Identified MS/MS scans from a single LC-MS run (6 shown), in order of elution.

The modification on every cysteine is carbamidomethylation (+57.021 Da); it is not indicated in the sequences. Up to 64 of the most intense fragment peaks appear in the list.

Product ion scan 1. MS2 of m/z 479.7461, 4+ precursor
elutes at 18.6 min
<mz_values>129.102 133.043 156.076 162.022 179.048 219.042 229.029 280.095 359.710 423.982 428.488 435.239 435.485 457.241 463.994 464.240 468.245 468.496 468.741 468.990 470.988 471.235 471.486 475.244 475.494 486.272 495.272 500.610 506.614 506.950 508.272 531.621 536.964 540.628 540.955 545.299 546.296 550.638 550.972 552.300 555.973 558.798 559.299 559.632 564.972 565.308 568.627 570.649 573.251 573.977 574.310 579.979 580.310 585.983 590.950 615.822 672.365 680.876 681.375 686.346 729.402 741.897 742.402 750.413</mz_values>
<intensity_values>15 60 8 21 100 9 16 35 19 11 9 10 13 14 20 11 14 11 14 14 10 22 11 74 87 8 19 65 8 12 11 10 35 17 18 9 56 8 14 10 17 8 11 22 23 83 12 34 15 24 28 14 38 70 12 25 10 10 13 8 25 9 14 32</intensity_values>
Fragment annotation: y1+ +C (179.05); y2+ +T (280.10); y4+ +RH (573.25); y5+ +L (686.35); b5++ (359.71); b8++ +PAE (508.27); b9++ +T (558.80); b10++ +N (615.82); b11++ +L (672.37); b12++ +R (750.41); b12+++ (500.61); b13+++ +H (546.30); b14+++ +T (579.98); b7-NH3++ (435.24); b12-NH3++ (741.90); p-H2O++++ (475.24); p-NH3++++ (475.49); imm. C(cam) (133.04); b9++ iso1 (559.30); b12-NH3++ iso1 (742.40)
Match: KYNRRPAETNLRHTC
P(correct): 99%
Modifications: only the fixed ones; Formula: C79H130N30O24S; Mass error: -2.2 ppm; Intensity explained: 45%; Source protein: Glutamine synthetase (GLUL, P15104); Taxon: Homo sapiens

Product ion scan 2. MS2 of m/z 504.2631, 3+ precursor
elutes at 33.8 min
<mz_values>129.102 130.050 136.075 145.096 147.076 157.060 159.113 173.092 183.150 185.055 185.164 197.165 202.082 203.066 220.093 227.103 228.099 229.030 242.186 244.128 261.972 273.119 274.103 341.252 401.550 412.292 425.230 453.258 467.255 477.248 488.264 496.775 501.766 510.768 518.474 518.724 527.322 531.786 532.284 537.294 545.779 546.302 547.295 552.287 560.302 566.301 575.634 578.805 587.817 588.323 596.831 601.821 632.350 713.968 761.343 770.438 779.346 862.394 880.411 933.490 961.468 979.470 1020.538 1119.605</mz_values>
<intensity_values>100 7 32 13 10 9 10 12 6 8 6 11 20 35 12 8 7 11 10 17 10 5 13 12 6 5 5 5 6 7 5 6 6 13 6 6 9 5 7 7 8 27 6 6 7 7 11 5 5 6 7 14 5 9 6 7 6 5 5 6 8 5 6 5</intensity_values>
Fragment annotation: y2+ +NS (220.09); b2+ +KI (242.19); b3+ +V (341.25); b4+ +A (412.29); b5+ +D (527.32); b7+ +KD (770.44); b8+ +Y (933.49); b8++ (467.26); b9+ +S (1020.54); b9++ (510.77); b10+ +V (1119.61); b10++ (560.30); y2-H2O+ (202.08); y2-NH3+ (203.07); y3-H2O+ (273.12); y3-NH3+ (274.10); b9-H2O++ (501.77); b11-H2O++ (601.82); imm. Y (136.08)
Match: KIVADKDYSVTANS
P(correct): 99%
Modifications: none; Formula: C65H107N17O24; Mass error: -0.0 ppm; Intensity explained: 33%; Source protein: L-lactate dehydrogenase B chain (LDHB, P07195); Taxon: Homo sapiens

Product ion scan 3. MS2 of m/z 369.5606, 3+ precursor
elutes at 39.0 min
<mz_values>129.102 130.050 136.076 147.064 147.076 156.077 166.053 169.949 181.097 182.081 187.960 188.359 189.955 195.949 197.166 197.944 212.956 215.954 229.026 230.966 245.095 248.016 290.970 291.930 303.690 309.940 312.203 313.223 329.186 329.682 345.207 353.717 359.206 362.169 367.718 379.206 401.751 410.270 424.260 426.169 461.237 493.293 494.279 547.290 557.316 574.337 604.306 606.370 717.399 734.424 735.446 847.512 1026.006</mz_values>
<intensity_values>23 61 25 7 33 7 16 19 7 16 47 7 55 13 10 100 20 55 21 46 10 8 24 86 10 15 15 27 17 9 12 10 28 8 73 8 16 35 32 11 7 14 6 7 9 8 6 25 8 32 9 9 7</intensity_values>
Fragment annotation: y1+ +Q (147.08); b4+ (493.29); b5+ +I (606.37); b5++ (303.69); b6+ +Q (734.42); b6++ (367.72); b7+ +L (847.51); b7++ (424.26); y1-NH3+ (130.05); b6-NH3+ (717.40); b6-NH3++ (359.21); int(QHI) (379.21)
Match: KVQHIQLLQ
P(correct): 99%
Modifications: none; Formula: C50H87N15O13; Mass error: -0.7 ppm; Intensity explained: 28%; Source protein: Fibrinogen alpha chain (FGA, P02671); Taxon: Homo sapiens

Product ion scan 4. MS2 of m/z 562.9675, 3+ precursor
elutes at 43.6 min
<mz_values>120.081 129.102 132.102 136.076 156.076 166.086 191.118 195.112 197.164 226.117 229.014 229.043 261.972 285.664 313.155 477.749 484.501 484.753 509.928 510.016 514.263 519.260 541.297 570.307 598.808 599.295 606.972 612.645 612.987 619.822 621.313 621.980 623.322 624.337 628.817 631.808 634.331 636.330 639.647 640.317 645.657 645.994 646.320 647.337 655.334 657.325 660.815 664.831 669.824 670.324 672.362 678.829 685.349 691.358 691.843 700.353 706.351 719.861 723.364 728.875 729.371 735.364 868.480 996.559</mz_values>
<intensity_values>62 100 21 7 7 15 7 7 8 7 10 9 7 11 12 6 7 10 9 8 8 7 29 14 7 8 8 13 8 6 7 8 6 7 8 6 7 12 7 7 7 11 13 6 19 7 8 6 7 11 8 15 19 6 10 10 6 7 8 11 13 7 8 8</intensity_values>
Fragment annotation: y1+ +L (132.10); y14++ (723.36); b6++ (285.66); b7+ +D (685.35); b12++ (628.82); b14++ +AE (728.88); b12-H2O++ (619.82); b13-H2O++ (655.33); b14-H2O++ (719.86); b14++ iso1 (729.37)
Match: KLGDGVDKDEAKAEVL
P(correct): 90%
Modifications: none; Formula: C72H123N19O27; Mass error: -1.7 ppm; Intensity explained: 16%; Source protein: Cytochrome c oxidase assembly factor 7 (COA7, Q96BR5); Taxon: Homo sapiens

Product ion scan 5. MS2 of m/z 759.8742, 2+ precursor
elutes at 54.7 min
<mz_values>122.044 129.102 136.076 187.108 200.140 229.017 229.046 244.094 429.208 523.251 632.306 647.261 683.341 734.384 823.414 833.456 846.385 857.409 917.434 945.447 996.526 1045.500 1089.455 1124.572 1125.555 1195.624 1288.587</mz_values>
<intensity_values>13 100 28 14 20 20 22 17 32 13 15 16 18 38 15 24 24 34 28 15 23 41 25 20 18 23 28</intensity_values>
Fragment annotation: b2+ +KA (200.14); b7+ (683.34); b8+ +Y (846.39); b9+ +A (917.43); b10+ +Q (1045.50); b10++ (523.25); b12+ +QD (1288.59); imm. Y (136.08)
Match: KAPGAEEYAQQDVL
P(correct): 90%
Modifications: none; Formula: C66H103N17O24; Mass error: -1.5 ppm; Intensity explained: 29%; Source protein: 2',3'-cyclic-nucleotide 3'-phosphodiesterase (CNP, P09543); Taxon: Homo sapiens

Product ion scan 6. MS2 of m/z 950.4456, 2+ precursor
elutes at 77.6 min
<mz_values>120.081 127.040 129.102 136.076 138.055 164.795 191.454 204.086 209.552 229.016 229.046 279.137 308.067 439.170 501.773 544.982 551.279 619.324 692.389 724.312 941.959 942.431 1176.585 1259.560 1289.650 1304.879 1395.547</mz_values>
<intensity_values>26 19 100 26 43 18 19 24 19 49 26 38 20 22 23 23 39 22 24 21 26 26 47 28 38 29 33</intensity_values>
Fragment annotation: y2+ +M[Oxidation]L (279.14); y3+ +C (439.17); y6+ +LGD (724.31); b5+ (551.28); b11+ (1176.59); b12+ +L (1289.65); imm. Y (136.08)
Match: KTTGYPQTEGLLGDCM[Oxidation]L
P(correct): 90%
Modifications: oxidation on M16; Formula: C80H130N20O29S2; Mass error: +0.7 ppm; Intensity explained: 28%; Source protein: Endophilin-A3 (SH3GL3, Q99963); Taxon: Homo sapiens

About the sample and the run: Material from Homo sapiens was analysed. Recorded for this sample: material: frontal cortex; clinical group: Alzheimer's disease. Protease: Lys-N. MS/MS on Orbitrap Eclipse, fragmentation by HCD.